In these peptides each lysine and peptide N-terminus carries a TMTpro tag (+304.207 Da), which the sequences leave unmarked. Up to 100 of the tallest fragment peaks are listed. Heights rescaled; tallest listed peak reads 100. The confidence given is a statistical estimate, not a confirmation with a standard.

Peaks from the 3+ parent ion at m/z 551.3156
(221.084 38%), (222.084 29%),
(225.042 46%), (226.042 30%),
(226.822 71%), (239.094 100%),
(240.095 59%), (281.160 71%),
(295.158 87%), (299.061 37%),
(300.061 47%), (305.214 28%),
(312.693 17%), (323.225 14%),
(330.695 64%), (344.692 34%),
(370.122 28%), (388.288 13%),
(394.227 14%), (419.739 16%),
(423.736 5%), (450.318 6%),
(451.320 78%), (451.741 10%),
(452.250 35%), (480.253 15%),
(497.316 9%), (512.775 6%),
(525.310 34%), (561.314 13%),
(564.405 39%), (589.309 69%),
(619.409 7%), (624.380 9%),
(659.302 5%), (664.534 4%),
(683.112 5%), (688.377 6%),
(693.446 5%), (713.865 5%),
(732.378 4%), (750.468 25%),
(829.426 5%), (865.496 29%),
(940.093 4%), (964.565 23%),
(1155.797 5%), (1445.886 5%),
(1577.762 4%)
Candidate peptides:
#1 M[Oxidation]HVVDGEIK (0.99)
PTMs: oxidation on M1; Elemental formula: C60[13C]14H124N14[15N]4O21S; Calculated monoisotopic mass: 1650.9260 Da; Precursor mass error: -0.6 ppm; Matched intensity: 42%; Residues whose order the peaks leave open: none
Fragment matches: 451.320: y1, 564.405: y2, 693.446: y3, 750.468: y4, 865.496: y5, 964.565: y6, 452.250: b1, 589.309: b2, 295.158: b2++, 688.377: b3, 344.692: b3++, 394.227: b4++, 451.741: b5++, 480.253: b6++, 525.310: b2-CH4SO, 624.380: b3-CH4SO, 561.314: a2, 305.214: whole tag

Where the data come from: The digestion used trypsin. The instrument used was Orbitrap Fusion Lumos.